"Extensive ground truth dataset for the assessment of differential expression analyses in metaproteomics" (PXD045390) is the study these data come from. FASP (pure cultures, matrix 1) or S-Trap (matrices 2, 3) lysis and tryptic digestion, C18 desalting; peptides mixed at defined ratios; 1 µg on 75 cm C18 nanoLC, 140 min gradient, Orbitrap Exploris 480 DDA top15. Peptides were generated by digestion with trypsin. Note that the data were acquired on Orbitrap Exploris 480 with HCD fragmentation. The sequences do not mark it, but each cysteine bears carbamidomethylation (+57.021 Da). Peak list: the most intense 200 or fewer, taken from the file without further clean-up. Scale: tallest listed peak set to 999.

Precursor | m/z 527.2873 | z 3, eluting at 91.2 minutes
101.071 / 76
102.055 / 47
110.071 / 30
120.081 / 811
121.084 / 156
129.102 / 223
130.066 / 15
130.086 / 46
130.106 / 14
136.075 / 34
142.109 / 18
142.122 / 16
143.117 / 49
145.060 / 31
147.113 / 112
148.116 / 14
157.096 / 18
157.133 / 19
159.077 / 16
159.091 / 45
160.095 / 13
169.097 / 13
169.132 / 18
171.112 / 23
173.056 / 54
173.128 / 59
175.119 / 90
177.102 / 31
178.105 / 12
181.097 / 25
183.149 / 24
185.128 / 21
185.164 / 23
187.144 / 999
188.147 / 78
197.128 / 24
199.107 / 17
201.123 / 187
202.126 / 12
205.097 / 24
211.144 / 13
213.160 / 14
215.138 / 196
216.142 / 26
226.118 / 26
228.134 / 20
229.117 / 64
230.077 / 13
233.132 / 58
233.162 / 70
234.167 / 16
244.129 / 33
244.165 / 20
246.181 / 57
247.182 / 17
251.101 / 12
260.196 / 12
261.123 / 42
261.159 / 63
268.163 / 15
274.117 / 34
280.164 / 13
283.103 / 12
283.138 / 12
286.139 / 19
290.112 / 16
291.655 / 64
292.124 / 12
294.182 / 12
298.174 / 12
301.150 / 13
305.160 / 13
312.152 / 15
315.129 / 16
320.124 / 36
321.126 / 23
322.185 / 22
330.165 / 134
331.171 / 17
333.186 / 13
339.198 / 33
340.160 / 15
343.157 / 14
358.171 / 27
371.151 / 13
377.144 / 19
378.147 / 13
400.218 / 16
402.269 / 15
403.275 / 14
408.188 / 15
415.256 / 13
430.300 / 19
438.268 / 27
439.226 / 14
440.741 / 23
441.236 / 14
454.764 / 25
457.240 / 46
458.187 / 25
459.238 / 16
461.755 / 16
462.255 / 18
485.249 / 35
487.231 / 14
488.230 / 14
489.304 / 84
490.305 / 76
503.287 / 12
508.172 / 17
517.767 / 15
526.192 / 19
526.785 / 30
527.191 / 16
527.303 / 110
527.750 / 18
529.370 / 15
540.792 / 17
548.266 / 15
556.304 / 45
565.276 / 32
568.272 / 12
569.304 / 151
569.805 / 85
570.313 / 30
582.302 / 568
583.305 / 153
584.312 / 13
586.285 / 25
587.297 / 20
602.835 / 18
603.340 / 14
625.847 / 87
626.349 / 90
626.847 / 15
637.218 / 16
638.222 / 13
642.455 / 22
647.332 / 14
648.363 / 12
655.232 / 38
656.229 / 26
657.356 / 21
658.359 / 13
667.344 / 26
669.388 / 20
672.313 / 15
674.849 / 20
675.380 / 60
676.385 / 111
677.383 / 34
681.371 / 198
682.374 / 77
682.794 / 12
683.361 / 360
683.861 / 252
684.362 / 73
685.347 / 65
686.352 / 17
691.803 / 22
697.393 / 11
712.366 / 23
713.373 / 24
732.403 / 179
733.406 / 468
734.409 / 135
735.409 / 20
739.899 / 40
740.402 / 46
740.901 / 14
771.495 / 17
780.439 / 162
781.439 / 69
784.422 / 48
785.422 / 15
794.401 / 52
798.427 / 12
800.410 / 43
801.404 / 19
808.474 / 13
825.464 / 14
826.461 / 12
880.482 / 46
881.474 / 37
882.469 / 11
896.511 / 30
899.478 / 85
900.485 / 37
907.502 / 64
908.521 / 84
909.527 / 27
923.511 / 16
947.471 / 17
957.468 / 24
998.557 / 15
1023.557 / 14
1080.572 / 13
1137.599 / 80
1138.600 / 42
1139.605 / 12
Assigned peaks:
y_1 +R	175.119
y_2 +F	322.185
y_3 +Y	485.249
y_4 +P	582.302
y_4 2+	291.655
y_5 +V	681.371
y_6 +V	780.439
y_7 2+ +K	454.764
y_8 +D	1023.557
y_9 +G	1080.572
y_9 2+	540.792
y_10 +G	1137.599
y_10 2+	569.304
y_11 2+ +I	625.847
y_12 2+ +D	683.361
y_13 2+ +L	739.899
b_2 +TL	215.138
b_3 +D	330.165
b_7	672.313
b_8 +K	800.410
b_9 +V	899.478
b_10 +V	998.557
y_2-NH3	305.160
y_4-NH3	565.276
y_4-NH3 2+	283.138
y_12-NH3 2+	674.849
b_2-H2O	197.128
b_3-H2O	312.152
b_9-H2O	881.474
b_9-H2O 2+	441.236
a_2	187.144
int. IG-CO	143.117
int. IG	171.112
int. LD-CO	201.123
int. IGG	228.134
int. LD	229.117
int. GGD	230.077
int. DK	244.129
int. PY	261.123
int. DIG	286.139
int. GDK	301.150
int. DIGG	343.157
int. GGDK	358.171
int. GDKV	400.218
int. PYF	408.188
imm F	120.081
imm Y	136.075
imm F isotope	121.084
a_2 isotope	188.147
int. LD-CO isotope	202.126
b_2 isotope	216.142
b_3 isotope	331.171
y_10 2+ isotope	569.805
y_4 isotope	583.305
y_4 2nd isotope	584.312
y_11 2+ isotope	626.349
y_11 2+ 2nd isotope	626.847
y_5 isotope	682.374
y_12 2+ isotope	683.861
y_12 2+ 2nd isotope	684.362
y_13 2+ isotope	740.402
y_13 2+ 2nd isotope	740.901
y_6 isotope	781.439
b_9-H2O isotope	882.469
b_9 isotope	900.485
y_10 isotope	1138.600
y_10 2nd isotope	1139.605
ID: TLDIGGDKVVPYFR
Match confidence: 99%
Other possibilities: none
Modifications: none | Molecular formula: C73H114N18O21 | Calculated mass: 1578.8406 Da | Precursor mass error: -0.3 ppm | Bonds covered: 13 of 13 | Precursor neutral mass: 1578.840 Da | Residues the ladder does not order: none
Probably co-isolated: DGFGWSGVVK [z=2] - y_1 147.113, b_2 173.056, y_2 246.181, b_3 320.124, b_4 377.144, y_4 402.269, y_5 489.304, y_6 675.380, y_7 732.403